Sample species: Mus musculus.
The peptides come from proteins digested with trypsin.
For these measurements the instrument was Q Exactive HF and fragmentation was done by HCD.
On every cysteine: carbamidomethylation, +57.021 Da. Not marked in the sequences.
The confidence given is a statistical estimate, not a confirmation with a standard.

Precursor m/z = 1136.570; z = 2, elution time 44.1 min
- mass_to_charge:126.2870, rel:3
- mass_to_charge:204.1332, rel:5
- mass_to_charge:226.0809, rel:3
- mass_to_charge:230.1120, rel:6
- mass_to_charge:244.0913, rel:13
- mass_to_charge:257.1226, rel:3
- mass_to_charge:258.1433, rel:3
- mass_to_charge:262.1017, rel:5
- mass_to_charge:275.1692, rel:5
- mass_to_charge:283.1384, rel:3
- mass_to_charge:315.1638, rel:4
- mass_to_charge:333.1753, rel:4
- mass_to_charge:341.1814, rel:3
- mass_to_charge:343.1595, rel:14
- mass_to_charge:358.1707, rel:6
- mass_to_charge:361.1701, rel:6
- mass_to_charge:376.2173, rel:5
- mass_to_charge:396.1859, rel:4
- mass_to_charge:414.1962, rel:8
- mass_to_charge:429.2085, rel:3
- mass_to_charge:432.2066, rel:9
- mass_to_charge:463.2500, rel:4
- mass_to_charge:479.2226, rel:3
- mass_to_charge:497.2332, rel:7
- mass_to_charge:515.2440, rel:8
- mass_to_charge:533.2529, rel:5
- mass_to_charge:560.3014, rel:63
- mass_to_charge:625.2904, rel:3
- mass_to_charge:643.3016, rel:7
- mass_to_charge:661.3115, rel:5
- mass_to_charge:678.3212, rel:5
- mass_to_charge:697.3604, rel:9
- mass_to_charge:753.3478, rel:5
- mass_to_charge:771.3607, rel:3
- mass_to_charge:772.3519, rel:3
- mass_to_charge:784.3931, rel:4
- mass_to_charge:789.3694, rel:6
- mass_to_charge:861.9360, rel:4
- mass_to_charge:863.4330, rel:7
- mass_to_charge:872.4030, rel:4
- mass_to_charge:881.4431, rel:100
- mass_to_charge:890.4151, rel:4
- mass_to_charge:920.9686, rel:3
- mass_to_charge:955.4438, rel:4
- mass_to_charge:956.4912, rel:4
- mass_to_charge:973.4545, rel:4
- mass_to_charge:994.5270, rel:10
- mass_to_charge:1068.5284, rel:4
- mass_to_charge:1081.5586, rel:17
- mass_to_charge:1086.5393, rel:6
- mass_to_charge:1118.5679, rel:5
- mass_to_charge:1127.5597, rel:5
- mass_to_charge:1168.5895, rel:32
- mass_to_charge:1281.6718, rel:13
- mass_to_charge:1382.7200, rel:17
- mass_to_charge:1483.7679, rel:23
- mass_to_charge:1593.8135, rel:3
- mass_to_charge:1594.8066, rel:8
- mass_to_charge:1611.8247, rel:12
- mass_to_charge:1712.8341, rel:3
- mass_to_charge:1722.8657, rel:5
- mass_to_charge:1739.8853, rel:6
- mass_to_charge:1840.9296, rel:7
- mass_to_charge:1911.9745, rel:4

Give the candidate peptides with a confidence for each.
SSSVATQQTTLSSIPSHPSTAGK - confident, 99%

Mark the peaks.
y2 204.13 | internal TQ 230.11 | b3-H2O 244.09 | internal QQ 257.12 | y3-NH3 258.14 | b3 262.10 | y3 275.17 | a4 333.18 | b4-H2O 343.16 | internal TQQ 358.17 | b4 361.17 | y4 376.22 | b5-H2O 414.20 | internal ATQQ 429.21 | b5 432.21 | y5 463.25 | b6-H2O 515.24 | b6 533.25 | y6 560.30 | b7-H2O 643.30 | b7 661.31 | y7 697.36 | b8-H2O 771.36 | y8 784.39 | b8 789.37 | y17-NH3^2+ 861.94 | y9-H2O 863.43 | b9-H2O 872.40 | y9 881.44 | b9 890.42 | y18^2+ 920.97 | y19^2+ 956.49 | b10-H2O 973.45 | y10 994.53 | y11 1081.56 | b11-H2O 1086.54 | precursor-H2O^2+ 1127.56 | y12 1168.59 | y13 1281.67 | y14 1382.72 | y15 1483.77 | y16-H2O 1593.81 | y16-NH3 1594.81 | y16 1611.82 | b17 1712.83 | y17-NH3 1722.87 | y17 1739.89 | y18 1840.93 | y19 1911.97

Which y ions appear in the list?
y2, y3, y4, y5, y6, y7, y8, y9, y10, y11, y12, y13, y14, y15, y16, y17, y18 and y19.

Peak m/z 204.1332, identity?
The ion at m/z 204.1332 is y2, corresponding to the last 2 residues (GK), charge 1+.